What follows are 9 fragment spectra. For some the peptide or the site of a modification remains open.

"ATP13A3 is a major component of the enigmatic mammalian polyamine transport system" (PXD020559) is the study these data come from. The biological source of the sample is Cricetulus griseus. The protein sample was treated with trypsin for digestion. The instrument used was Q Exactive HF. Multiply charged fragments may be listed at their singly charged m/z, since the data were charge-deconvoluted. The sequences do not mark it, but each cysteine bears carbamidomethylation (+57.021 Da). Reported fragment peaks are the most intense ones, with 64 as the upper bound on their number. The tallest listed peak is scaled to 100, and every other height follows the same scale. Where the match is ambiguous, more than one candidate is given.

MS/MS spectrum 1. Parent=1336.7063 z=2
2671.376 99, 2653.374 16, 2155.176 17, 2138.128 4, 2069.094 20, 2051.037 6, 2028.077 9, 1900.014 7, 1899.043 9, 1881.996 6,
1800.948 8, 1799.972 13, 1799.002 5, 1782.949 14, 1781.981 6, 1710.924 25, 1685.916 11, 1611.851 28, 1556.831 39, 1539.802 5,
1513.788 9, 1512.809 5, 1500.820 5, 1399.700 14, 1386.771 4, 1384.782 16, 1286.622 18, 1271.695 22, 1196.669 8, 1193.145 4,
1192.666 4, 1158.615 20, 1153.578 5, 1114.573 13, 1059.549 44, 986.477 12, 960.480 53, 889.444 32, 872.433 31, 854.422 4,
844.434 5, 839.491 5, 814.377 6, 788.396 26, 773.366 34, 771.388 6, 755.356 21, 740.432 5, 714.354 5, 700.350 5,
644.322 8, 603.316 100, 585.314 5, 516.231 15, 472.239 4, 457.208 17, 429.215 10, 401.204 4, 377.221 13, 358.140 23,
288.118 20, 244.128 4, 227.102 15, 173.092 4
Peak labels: b2+ at 173.092, int(PE) at 227.102, int(DK) at 244.128, b3+ at 288.118, int(PEM) at 358.140, y3+ at 377.221, b4+ at 401.204, int(PEMV) at 457.208, int(DLDK) at 472.239, b5+ at 516.231, y5+ at 603.316, b6+ at 644.322, b13++ at 700.350, y6-NH3+ at 714.354, b7-H2O+ at 755.356, b7+ at 773.366, y7+ at 788.396, a8+ at 844.434, b8-H2O+ at 854.422, b8+ at 872.433, y8+ at 889.444, y9+ at 960.480, b9+ at 986.477, y10+ at 1059.549, b10+ at 1114.573, b11-H2O+ at 1153.578, y11+ at 1158.615, y12+ at 1271.695, b12+ at 1286.622, y13+ at 1384.782, b13+ at 1399.700, y15-NH3+ at 1539.802, y15+ at 1556.831, b15+ at 1611.851, b16+ at 1710.924, y20+ at 2155.176
Assignment: TADLDKEVNKGDILVVATGQPEMVK via the M+2 peak
Confidence: firm
Matched intensity: 70%; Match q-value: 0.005; Measured neutral mass: 2671.398 Da (M+2 peak)

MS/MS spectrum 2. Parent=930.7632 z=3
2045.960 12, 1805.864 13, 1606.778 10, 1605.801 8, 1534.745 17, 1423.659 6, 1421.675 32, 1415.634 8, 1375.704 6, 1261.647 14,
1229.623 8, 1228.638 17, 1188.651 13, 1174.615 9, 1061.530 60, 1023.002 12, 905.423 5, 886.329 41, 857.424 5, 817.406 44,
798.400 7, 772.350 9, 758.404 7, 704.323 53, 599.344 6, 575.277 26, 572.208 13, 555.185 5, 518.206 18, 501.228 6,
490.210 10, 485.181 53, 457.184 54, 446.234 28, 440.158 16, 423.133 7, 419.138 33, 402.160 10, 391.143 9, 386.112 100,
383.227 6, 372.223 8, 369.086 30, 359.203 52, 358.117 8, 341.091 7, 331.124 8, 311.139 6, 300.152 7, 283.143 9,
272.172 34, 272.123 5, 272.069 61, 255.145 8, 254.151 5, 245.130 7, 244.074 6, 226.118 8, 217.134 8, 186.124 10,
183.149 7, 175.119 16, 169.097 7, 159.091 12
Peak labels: y1+ at 175.119, a2+ at 244.074, int(IM) at 245.130, y2-NH3+ at 255.145, b2+ at 272.069, int(AEA) at 272.123, y2+ at 272.172, int(SDQ) at 331.124, a3+ at 358.117, y3+ at 359.203, b3-NH3+ at 369.086, b3+ at 386.112, int(SDQA) at 402.160, y4+ at 446.234, a4+ at 457.184, b4+ at 485.181, b5-NH3+ at 555.185, b5+ at 572.208, y5+ at 575.277, y6+ at 704.323, y7+ at 817.406, b8+ at 886.329, y9+ at 1061.530, y10+ at 1174.615, y11+ at 1261.647, y12+ at 1421.675, y13+ at 1534.745, y14+ at 1605.801, y16+ at 1805.864
Assignment: CQ[Ammonia-loss]NVSDQAVAEALCSIMLLEESSPR
Confidence: tentative
Could also be: CQN[Ammonia-loss]VSDQAVAEALCSIMLLEESSPR (speculative)
Measured neutral mass: 2789.268 Da

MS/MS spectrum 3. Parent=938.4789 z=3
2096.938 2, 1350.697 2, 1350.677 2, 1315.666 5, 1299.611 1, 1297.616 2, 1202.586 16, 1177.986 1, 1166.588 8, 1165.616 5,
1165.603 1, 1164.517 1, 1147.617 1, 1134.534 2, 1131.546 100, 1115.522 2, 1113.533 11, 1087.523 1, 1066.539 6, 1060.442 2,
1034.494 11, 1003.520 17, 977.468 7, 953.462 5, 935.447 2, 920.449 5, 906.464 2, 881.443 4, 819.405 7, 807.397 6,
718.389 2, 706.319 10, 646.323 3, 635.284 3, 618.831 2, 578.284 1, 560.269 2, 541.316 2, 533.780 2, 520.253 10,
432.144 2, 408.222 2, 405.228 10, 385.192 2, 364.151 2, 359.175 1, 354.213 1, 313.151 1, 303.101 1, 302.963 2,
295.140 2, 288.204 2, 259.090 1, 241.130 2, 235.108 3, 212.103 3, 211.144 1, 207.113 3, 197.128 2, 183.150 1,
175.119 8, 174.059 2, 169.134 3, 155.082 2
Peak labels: int(PG) at 155.082, y1+ at 175.119, a2+ at 207.113, int(PGG) at 212.103, b2+ at 235.108, int(PGGT) at 313.151, b3+ at 364.151, y3+ at 405.228, y4+ at 520.253, b5-H2O+ at 560.269, b5+ at 578.284, y5+ at 635.284, y6+ at 706.319, y7+ at 819.405, y8+ at 920.449, b8-H2O+ at 935.447, b8+ at 953.462, y9+ at 977.468, y10+ at 1034.494, b9+ at 1066.539, y11-H2O+ at 1113.533, y11+ at 1131.546, y23-H2O++ at 1165.603, b10+ at 1165.616, y12+ at 1202.586, y13+ at 1315.666, b13+ at 1350.697
Assignment: YAETLFDILVAGGM[Oxidation]LAPGGTLADDVMR via the M+1 peak
Confidence: good
Matched intensity: 72%; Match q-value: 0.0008; Measured neutral mass: 2812.415 Da (M+1 peak)

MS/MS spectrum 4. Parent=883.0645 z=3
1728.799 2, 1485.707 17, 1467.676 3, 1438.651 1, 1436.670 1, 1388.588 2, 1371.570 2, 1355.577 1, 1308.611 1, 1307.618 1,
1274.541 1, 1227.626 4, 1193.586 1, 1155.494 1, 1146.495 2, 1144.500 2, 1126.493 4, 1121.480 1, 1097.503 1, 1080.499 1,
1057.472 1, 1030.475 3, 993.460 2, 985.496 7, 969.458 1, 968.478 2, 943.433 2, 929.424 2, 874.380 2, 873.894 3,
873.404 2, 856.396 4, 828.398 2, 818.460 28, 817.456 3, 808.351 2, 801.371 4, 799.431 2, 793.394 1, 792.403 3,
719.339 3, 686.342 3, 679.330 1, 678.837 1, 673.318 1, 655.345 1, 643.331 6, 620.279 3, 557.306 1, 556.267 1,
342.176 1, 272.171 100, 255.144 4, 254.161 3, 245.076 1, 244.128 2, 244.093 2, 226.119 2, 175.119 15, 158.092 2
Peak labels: y1-NH3+ at 158.092, y1+ at 175.119, b2-H2O+ at 226.119, int(NE) at 244.093, b2+ at 244.128, int(ED) at 245.076, y2-H2O+ at 254.161, y2-NH3+ at 255.144, y2+ at 272.171, b5-CH4SO+ at 556.267, y5+ at 557.306, b5+ at 620.279, y6+ at 686.342, b6+ at 719.339, b7-CH4SO+ at 792.403, y7+ at 801.371, b14++ at 808.351, a7+ at 828.398, b7+ at 856.396, y8+ at 929.424, b8+ at 943.433, y9+ at 1030.475, b9+ at 1057.472, b10-CH4SO+ at 1080.499, b20-NH3++ at 1121.480, b10-H2O+ at 1126.493, b10+ at 1144.500, b11-CH4SO+ at 1193.586, y11+ at 1274.541, y12-NH3+ at 1371.570, y12+ at 1388.588, b13-CH4SO+ at 1436.670
Assignment: KDTQM[Oxidation]VHSNSLNEDTQDELGDPR via the M+2 peak
Confidence: firm
Matched intensity: 65%; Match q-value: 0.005; Measured neutral mass: 2646.172 Da (M+2 peak)

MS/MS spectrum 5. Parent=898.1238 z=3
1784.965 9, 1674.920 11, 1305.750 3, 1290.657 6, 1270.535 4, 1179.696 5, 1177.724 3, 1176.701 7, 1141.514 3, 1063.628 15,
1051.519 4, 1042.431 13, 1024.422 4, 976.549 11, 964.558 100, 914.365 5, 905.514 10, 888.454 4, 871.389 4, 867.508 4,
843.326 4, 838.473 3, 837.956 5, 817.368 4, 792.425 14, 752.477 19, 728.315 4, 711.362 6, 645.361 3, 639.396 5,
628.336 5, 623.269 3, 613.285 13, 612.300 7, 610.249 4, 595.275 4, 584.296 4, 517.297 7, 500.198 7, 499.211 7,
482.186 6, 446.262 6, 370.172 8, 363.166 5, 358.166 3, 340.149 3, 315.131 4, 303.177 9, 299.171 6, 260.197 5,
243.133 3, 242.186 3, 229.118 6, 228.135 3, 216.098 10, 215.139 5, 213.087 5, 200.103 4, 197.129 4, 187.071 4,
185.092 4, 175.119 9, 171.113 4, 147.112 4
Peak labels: b2+ at 171.113, y1+ at 175.119, int(PS) at 185.092, int(VP) at 197.129, int(AQ) at 200.103, int(PD) at 213.087, int(LT) at 215.139, int(NL) at 228.135, int(DL) at 229.118, int(EL) at 243.133, b3+ at 299.171, int(GQE) at 315.131, int(QPSG) at 370.172, int(PSGQE) at 499.211, int(PSGQEL) at 612.300, y5+ at 639.396, y6+ at 752.477, b7+ at 817.368, y15++ at 837.956, y7+ at 867.508, b8-NH3+ at 871.389, y8+ at 964.558, y9+ at 1063.628, y10+ at 1176.701, y11+ at 1305.750, y15+ at 1674.920, y16-H2O+ at 1784.965
Assignment: GLQCMNLAQPSGQELVPDLTHLLR via the M+2 peak
Confidence: tentative
Could also be: GLQCMNLAQ[Deamidated]PSGQELVPDLTHLLR via the M+1 peak (speculative); GLQCMN[Deamidated]LAQPSGQELVPDLTHLLR via the M+1 peak (speculative)
Measured neutral mass: 2691.350 Da (M+2 peak)

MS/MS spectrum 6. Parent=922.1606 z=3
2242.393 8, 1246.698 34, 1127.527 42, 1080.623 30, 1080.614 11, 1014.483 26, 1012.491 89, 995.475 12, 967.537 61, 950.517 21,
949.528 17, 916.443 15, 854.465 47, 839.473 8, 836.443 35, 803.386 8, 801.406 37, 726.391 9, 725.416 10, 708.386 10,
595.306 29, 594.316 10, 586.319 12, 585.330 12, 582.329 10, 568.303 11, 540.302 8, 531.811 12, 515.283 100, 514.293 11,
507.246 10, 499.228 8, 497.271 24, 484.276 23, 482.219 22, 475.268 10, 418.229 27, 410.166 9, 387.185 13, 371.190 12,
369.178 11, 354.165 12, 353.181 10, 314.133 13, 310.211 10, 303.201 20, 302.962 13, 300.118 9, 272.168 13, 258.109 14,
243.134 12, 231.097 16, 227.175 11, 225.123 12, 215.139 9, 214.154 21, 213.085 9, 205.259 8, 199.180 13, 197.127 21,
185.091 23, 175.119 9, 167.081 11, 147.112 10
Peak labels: y1+ at 147.112, int(PD-CO) at 185.091, int(LT-H2O) at 197.127, int(LL-CO) at 199.180, int(PD) at 213.085, a2+ at 214.154, int(LT) at 215.139, b2-NH3+ at 225.123, int(LL) at 227.175, int(TE) at 231.097, int(IE) at 243.134, int(EQ) at 258.109, int(PDS) at 300.118, y3+ at 303.201, b3-H2O+ at 353.181, b3-NH3+ at 354.165, int(PN[Deamidated]GV) at 369.178, b3+ at 371.190, y4+ at 418.229, b4-NH3+ at 482.219, int(IEQL) at 484.276, y10++ at 507.246, y5+ at 515.283, y6+ at 586.319, b5-H2O+ at 594.316, b5-NH3+ at 595.306, b6-NH3+ at 708.386, b6+ at 725.416, y8+ at 801.406, b7-H2O+ at 836.443, b7+ at 854.465, y9+ at 916.443, b8-H2O+ at 949.528, b8-NH3+ at 950.517, b8+ at 967.537, y10-H2O+ at 995.475, b9+ at 1080.623, y11+ at 1127.527
Assignment: QIEQLLELLTTEILNPDSQAPN[Deamidated]GVK
Confidence: firm
Matched intensity: 67%; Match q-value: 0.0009; Measured neutral mass: 2763.460 Da

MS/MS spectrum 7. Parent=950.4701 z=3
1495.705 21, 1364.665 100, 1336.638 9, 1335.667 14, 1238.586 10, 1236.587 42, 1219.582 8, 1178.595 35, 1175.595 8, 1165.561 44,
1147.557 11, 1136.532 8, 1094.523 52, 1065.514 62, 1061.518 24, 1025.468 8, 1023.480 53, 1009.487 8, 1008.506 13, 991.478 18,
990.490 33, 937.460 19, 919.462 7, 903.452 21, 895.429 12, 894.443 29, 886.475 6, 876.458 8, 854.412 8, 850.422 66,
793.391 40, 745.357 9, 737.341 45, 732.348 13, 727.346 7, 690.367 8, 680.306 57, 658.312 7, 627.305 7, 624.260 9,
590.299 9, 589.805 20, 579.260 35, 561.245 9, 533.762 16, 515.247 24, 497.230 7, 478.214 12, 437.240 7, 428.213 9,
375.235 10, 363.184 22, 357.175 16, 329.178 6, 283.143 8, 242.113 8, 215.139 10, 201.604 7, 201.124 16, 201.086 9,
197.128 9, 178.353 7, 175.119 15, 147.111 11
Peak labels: y1+ at 147.111, int(TI-H2O) at 197.128, int(AE) at 201.086, a2+ at 201.124, int(TI) at 215.139, int(ISAG) at 329.178, int(GLAD) at 357.175, y3+ at 363.184, y4+ at 478.214, y5-H2O+ at 561.245, y5+ at 579.260, b11++ at 589.805, b5+ at 624.260, y6+ at 680.306, b6+ at 737.341, y7+ at 793.391, b7+ at 850.422, y8+ at 894.443, b18-H2O++ at 903.452, b8-H2O+ at 919.462, b8+ at 937.460, b9-H2O+ at 990.490, b9+ at 1008.506, y9+ at 1023.480, b10+ at 1065.514, y10+ at 1094.523, y11-H2O+ at 1147.557, y11+ at 1165.561, b11+ at 1178.595, y12-NH3+ at 1219.582, y12+ at 1236.587, y13+ at 1335.667, b13+ at 1364.665
Assignment: DLEEHIISAGLADM[Oxidation]VAAAETITTDSEK via the M+3 peak
Confidence: good
Matched intensity: 74%; Measured neutral mass: 2848.388 Da (M+3 peak)

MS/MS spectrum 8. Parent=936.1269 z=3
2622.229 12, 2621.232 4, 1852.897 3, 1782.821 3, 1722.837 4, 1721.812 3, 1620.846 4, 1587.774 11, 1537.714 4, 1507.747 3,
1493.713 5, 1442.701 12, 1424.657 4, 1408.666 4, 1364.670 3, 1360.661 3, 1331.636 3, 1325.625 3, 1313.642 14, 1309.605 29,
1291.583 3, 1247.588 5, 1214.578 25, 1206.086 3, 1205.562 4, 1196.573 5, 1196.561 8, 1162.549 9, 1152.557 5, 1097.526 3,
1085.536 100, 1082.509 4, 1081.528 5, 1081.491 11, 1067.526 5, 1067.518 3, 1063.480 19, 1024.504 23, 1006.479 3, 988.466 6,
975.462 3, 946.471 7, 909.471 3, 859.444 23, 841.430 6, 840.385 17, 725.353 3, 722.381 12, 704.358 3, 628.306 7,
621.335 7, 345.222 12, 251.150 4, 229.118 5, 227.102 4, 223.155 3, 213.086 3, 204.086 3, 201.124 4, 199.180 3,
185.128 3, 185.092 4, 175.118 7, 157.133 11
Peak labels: a2+ at 157.133, y1+ at 175.118, int(PS) at 185.092, b2+ at 185.128, int(LD-CO) at 201.124, int(PN[Deamidated]) at 213.086, int(EP) at 227.102, int(LD) at 229.118, y3+ at 345.222, y5+ at 621.335, y6+ at 722.381, b7+ at 725.353, y7-H2O+ at 841.430, y7+ at 859.444, b9+ at 909.471, y8+ at 988.466, b10-H2O+ at 1006.479, b10+ at 1024.504, y9-H2O+ at 1067.526, b11+ at 1081.528, y9+ at 1085.536, y10-H2O+ at 1196.573, y22++ at 1205.562, y10+ at 1214.578, b13-H2O+ at 1247.588, y11+ at 1313.642, b14+ at 1364.670, y12-H2O+ at 1424.657, y12+ at 1442.701, b15+ at 1493.713, b17+ at 1721.812, y24+ at 2622.229
Assignment: ALPN[Deamidated]GRDALDGPSVEVEPEHTFEGLR
Confidence: good
Matched intensity: 63%; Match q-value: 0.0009; Measured neutral mass: 2805.359 Da

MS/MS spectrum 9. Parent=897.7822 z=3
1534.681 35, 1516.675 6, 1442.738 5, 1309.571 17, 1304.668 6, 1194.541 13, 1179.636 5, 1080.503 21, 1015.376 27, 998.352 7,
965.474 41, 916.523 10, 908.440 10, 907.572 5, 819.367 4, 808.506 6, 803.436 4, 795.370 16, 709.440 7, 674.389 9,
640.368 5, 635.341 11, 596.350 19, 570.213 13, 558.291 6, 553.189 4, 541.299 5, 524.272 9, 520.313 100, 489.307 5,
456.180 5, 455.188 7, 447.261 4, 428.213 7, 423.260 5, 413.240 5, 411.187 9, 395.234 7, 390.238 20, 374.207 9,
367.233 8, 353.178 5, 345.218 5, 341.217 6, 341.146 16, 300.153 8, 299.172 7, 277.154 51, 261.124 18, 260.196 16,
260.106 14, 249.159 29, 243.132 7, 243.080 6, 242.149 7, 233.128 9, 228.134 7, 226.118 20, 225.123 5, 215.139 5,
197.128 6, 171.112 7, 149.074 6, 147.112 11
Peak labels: y1+ at 147.112, int(GL) at 171.112, int(LE-CO) at 215.139, int(LE-H2O) at 225.123, int(QP) at 226.118, int(VQ) at 228.134, int(PY-CO) at 233.128, int(LQ) at 242.149, int(LE) at 243.132, a2+ at 249.159, y2+ at 260.196, int(PY) at 261.124, b2+ at 277.154, int(QGL) at 299.172, int(GLE) at 300.153, int(PQD) at 341.146, int(IVQ) at 341.217, int(PYI) at 374.207, b3+ at 390.238, int(GLEL) at 413.240, y3+ at 423.260, int(QGLE) at 428.213, int(PQDN) at 455.188, b4+ at 489.307, y4+ at 520.313, int(PQDNN[Deamidated]) at 570.213, y5+ at 635.341, b6+ at 674.389, y6+ at 795.370, y8+ at 965.474, y9+ at 1080.503, y10+ at 1194.541, y11+ at 1309.571, y13-H2O+ at 1516.675, y13+ at 1534.681
Assignment: IYIVQGLELQPQDNN[Deamidated]GLCDPYIK
Confidence: firm
Matched intensity: 72%; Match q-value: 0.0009; Measured neutral mass: 2690.325 Da